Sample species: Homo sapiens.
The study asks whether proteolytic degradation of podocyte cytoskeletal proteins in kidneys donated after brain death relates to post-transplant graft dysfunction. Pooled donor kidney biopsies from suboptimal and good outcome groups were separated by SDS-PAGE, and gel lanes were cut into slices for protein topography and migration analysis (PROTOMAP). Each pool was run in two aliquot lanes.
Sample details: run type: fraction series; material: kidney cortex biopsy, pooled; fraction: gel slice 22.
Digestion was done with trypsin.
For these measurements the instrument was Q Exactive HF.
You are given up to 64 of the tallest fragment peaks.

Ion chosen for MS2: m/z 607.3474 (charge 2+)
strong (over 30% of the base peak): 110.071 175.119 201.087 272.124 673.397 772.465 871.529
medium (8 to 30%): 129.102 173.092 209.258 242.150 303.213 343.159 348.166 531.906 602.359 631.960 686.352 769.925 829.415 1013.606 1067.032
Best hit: AEAAVVAVAEKR
Posterior probability: 99%
Mods: none
Chemical formula: C52H92N16O17
Monoisotopic mass: 1212.6826 Da
Error: -2.0 ppm
Share of listed intensity explained: 72%
Bonds covered: 8 of 11
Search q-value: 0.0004
Annotated peaks: 173.092 [a2], 175.119 [y1], 201.087 [b2], 242.150 [int AAV], 272.124 [b3], 303.213 [y2], 343.159 [b4], 602.359 [y5], 673.397 [y6], 772.465 [y7], 871.529 [y8], 1013.606 [y10]